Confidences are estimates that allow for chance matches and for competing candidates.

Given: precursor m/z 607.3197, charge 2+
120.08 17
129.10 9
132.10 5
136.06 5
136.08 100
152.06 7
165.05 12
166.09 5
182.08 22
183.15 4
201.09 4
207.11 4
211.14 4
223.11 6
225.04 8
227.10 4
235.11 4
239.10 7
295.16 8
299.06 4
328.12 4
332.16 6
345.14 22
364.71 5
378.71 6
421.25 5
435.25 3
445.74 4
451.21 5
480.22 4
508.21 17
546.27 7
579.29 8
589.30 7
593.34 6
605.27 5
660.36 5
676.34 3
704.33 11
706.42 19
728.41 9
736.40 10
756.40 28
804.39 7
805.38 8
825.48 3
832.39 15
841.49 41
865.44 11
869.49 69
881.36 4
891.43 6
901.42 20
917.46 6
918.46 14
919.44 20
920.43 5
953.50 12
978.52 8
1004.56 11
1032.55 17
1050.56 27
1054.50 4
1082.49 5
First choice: YPERPIIYY
P(correct): 99%
PTMs: none; Elemental formula: C60H84N12O15; Theoretical neutral mass: 1212.6179 Da; Mass error: +5.7 ppm; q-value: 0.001; From protein: Frizzled-6 (FZD6, O60353); Location: 229-237; Protein's organism: Homo sapiens; Measured neutral mass: 1212.625 Da; Order not fixed by the main ion series: E3-R4, P5-I6
Fragment assignments: {"immonium Y": 136.08, "y1": 182.08, "internal PI-CO": 183.15, "internal PI": 211.14, "internal PE": 227.10, "y2": 345.14, "b6++": 378.71, "b7++": 435.25, "b4": 546.27, "internal PERPI": 593.34, "internal PERPII": 706.42, "a6": 728.41, "b6": 756.40, "a7": 841.49, "b7": 869.49, "y7": 953.50, "a8": 1004.56, "b8": 1032.55, "y8": 1050.56}

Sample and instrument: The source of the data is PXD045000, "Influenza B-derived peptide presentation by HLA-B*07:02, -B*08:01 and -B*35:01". The sample originates from Homo sapiens. Sample conditions: strain: C1R.B*35:01; material: B-lymphoblastoid cells; genotype: transfected with HLA-B*35:01; treatment: uninfected; extract: HLA class I peptides immunopurified with W6/32 antibody; fraction: pool 2. The analysis was done without digesting the sample with a protease. Tandem mass spectra were obtained on Q Exactive.